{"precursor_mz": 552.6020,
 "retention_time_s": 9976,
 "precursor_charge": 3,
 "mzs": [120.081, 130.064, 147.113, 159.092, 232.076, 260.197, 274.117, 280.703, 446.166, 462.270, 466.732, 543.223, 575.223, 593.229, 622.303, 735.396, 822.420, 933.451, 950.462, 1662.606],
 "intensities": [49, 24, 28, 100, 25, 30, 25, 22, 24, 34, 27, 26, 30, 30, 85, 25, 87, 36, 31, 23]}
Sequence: DGSWFIQSLC(+57.02)AMLK
Estimated probability: 0.99
Could also be: nothing close
Monoisotopic mass: 1654.7847 Da | Cleavages seen: 8 of 13 | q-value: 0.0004 | Source protein: Caspase-3 (CASP3, P42574) | Protein positions: 211-224 | Neutral mass: 1654.784 Da
Ions assigned: 120.08 -> F immonium, 147.11 -> y1, 159.09 -> W immonium, 232.08 -> internal-C(+57.02)A, 260.20 -> y2, 274.12 -> internal-SW, 446.17 -> b4, 462.27 -> y4, 466.73 -> y8-H2O^2, 575.22 -> b5-H2O, 593.23 -> b5, 622.30 -> y5, 735.40 -> y6, 822.42 -> y7, 933.45 -> y8-NH3

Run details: Organism of origin: Homo sapiens. Conditions of this sample: material: L-PRF conditioned medium; extract: conditioned medium, 3 kDa ultrafiltration. Digestion: trypsin. Instrument: LTQ Orbitrap Elite; fragmentation: HCD.